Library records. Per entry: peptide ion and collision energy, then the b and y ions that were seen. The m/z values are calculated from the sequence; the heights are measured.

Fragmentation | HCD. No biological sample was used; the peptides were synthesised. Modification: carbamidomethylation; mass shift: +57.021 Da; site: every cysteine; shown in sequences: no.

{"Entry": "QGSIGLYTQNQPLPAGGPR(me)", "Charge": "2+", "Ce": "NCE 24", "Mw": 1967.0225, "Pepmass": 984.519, "mzs": [186.087,273.119,286.187,343.209,386.203,400.230,443.225,471.267,556.309,568.320,681.404,706.868,719.372,763.410,778.457,791.920,820.420,848.462,891.979,906.516,920.489,948.479,1020.559,1062.521,1148.617,1190.580,1249.665,1400.717,1412.728,1525.812,1568.807,1582.834], "intensities": [1.0,4.0,5.0,5.0,5.0,15.0,3.0,4.0,7.0,82.0,4.0,6.0,8.0,3.0,100.0,14.0,5.0,13.0,8.0,19.0,5.0,5.0,31.0,8.0,22.0,21.0,48.0,20.0,37.0,5.0,3.0,15.0], "ion": ["b2","b3","y2","y3","b4","y4","b5","y5","b6","y6","y7","y13²⁺","b7","y14²⁺","y8","y15²⁺","b8","y16²⁺","y17²⁺","y9","y18²⁺","b9","y10","b10","y11","b11","y12","b13","y13","y14","b15","y15"]}

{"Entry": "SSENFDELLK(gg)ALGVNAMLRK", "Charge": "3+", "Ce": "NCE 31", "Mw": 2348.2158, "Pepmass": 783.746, "mzs": [147.113,175.071,304.114,366.713,418.157,444.758,501.300,536.818,547.338,565.225,618.376,639.304,657.887,714.429,732.419,770.971,831.487,835.493,888.508,893.006,966.540,1001.592,1023.562,1035.463,1072.630,1088.083,1314.767], "intensities": [11.0,32.0,9.0,7.0,17.0,13.0,8.0,18.0,13.0,14.0,17.0,7.0,25.0,39.0,46.0,18.0,15.0,36.0,100.0,75.0,71.0,20.0,65.0,9.0,30.0,37.0,10.0], "ion": ["y1","b2","b3","y6²⁺","b4","y8²⁺","y9²⁺","y10²⁺","y4","b5","y5","b10²⁺","y11²⁺","y12²⁺","y6","y13²⁺","y7","y14²⁺","y8","y15²⁺","y16²⁺","y9","y17²⁺","b9","y10","y18²⁺","y11"]}

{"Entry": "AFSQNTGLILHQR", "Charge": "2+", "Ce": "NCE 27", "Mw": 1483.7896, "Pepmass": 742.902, "mzs": [175.119,219.113,303.178,440.236,526.304,548.246,553.320,590.333,633.849,666.405,707.383,779.489,836.510,932.484,937.558,1051.601,1182.627,1266.691,1310.685], "intensities": [17.0,25.0,37.0,55.0,6.0,7.0,70.0,8.0,100.0,37.0,19.0,8.0,71.0,6.0,37.0,55.0,8.0,22.0,5.0], "ion": ["y1","b2","y2","y3","y9²⁺","b5","y4","y10²⁺","y11²⁺","y5","y12²⁺","y6","y7","b9","y8","y9","b11","y11","b12"]}

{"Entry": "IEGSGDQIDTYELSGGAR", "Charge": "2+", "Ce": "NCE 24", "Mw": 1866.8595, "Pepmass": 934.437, "mzs": [175.119,243.134,246.156,300.155,303.178,360.199,387.187,444.209,447.231,559.236,560.315,655.323,687.294,689.358,784.863,800.378,813.374,852.421,877.895,915.405,953.469,1016.453,1068.496,1179.516,1181.580,1308.559,1309.638,1421.643,1424.665,1481.687,1508.675,1568.719,1625.740], "intensities": [7.0,20.0,3.0,8.0,4.0,26.0,8.0,2.0,40.0,14.0,27.0,2.0,18.0,34.0,5.0,22.0,49.0,24.0,21.0,14.0,38.0,3.0,100.0,3.0,40.0,6.0,18.0,4.0,8.0,16.0,4.0,3.0,13.0], "ion": ["y1","b2","y2","b3","y3","y4","b4","b5","y5","b6","y6","y12²⁺","b7","y7","y15²⁺","b8","y16²⁺","y8","y17²⁺","b9","y9","b10","y10","b11","y11","b12","y12","b13","y13","y14","b14","y15","y16"]}

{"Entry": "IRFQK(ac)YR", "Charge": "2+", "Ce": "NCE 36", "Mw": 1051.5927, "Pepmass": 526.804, "mzs": [175.119,270.192,338.182,417.261,470.262,508.288,545.319,636.346,715.425,783.415,878.488], "intensities": [49.0,12.0,6.0,3.0,17.0,20.0,22.0,18.0,33.0,100.0,16.0], "ion": ["y1","b2","y2","b3","y6²⁺","y3","b4","y4","b5","y5","b6"]}

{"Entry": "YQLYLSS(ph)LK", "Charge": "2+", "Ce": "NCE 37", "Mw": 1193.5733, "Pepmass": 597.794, "mzs": [147.113,260.197,292.129,405.213,627.311,790.375,903.459], "intensities": [36.0,17.0,100.0,15.0,8.0,12.0,14.0], "ion": ["y1","y2","b2","b3","y5","y6","y7"]}

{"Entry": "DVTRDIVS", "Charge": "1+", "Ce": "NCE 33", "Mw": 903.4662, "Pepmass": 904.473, "mzs": [215.103,316.150,472.251,587.278,589.330,700.362,789.446,799.431], "intensities": [13.0,14.0,31.0,36.0,13.0,35.0,100.0,71.0], "ion": ["b2","b3","b4","b5","y5","b6","y7","b7"]}

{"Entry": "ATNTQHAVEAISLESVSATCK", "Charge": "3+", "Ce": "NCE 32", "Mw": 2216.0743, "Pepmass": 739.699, "mzs": [147.113,173.092,307.143,408.191,476.728,479.228,512.246,566.260,612.304,653.300,665.329,724.337,752.361,823.406,881.403,952.448,994.487,1023.485,1081.519,1136.569], "intensities": [18.0,8.0,45.0,37.0,26.0,36.0,46.0,86.0,24.0,10.0,41.0,25.0,100.0,34.0,96.0,56.0,38.0,95.0,80.0,39.0], "ion": ["y1","b2","y2","y3","b9²⁺","y4","b10²⁺","y5","b12²⁺","b6","y6","b7","y7","b8","y8","b9","y9","b10","y10","b11"]}

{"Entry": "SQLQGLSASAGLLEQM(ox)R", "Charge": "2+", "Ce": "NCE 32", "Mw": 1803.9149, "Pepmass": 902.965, "mzs": [175.119,216.098,322.154,329.182,450.213,457.241,514.262,579.255,627.346,692.340,714.378,738.877,785.415,795.419,805.424,862.445,872.447,933.482,1000.506,1020.514,1091.551,1178.583,1291.667,1348.689,1476.748,1589.832], "intensities": [7.0,100.0,5.0,33.0,14.0,8.0,11.0,18.0,6.0,18.0,2.0,1.0,3.0,1.0,6.0,32.0,1.0,20.0,2.0,35.0,27.0,59.0,10.0,35.0,10.0,4.0], "ion": ["y1","b2","y2","b3","y3","b4","b5","y4","b6","y5","b7","y14²⁺","b8","y15²⁺","y6","y7","b9","y8","b11","y9","y10","y11","y12","y13","y14","y15"]}

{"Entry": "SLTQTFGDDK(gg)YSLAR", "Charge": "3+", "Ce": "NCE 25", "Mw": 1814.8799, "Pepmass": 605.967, "mzs": [175.119,201.123,246.156,302.171,359.240,426.240,446.272,483.754,531.277,541.267,569.778,609.336,643.312,693.836,757.865,808.389,850.394,851.473,965.421,966.500,1081.527,1138.549,1285.617,1386.665], "intensities": [5.0,33.0,6.0,8.0,6.0,6.0,28.0,5.0,2.0,4.0,13.0,33.0,21.0,47.0,12.0,100.0,2.0,6.0,1.0,5.0,4.0,11.0,7.0,7.0], "ion": ["y1","b2","y2","b3","y3","y6²⁺","y4","y7²⁺","b5","y8²⁺","y9²⁺","y5","y10²⁺","y11²⁺","y12²⁺","y13²⁺","b8","y6","b9","y7","y8","y9","y10","y11"]}

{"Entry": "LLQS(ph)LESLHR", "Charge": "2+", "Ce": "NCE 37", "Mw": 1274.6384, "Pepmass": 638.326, "mzs": [175.119,227.175,312.178,425.262,512.294,641.337,754.421,921.419], "intensities": [100.0,29.0,46.0,23.0,98.0,84.0,65.0,12.0], "ion": ["y1","b2","y2","y3","y4","y5","y6","y7"]}